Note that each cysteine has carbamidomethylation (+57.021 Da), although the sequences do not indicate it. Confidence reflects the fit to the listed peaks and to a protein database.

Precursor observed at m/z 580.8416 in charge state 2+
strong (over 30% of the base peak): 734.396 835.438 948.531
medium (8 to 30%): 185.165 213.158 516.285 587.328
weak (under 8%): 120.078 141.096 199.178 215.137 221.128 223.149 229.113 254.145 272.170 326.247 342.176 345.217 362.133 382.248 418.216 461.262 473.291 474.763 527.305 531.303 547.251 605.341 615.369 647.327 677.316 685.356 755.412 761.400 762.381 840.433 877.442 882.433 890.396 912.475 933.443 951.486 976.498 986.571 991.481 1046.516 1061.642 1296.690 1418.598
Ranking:
1) VLITFNQGLR (confident, 99%)
Modifications: none | Formula: C53H89N15O14 | Monoisotopic mass: 1159.6713 Da | Share of listed intensity explained: 66% | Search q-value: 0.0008
Fragment annotation: 120.08: imm. F; 185.17: a2; 213.16: b2; 326.25: b3; 473.29: y4; 474.76: y8^2+; 531.30: y9^2+; 587.33: y5; 734.40: y6; 835.44: y7; 948.53: y8; 986.57: b9

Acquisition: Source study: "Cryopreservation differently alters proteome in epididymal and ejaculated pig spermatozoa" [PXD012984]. Sample source (organism): Sus scrofa domesticus. Conditions of this sample: material: spermatozoa. Proteins were digested with trypsin. The mass spectrometer was TripleTOF 5600.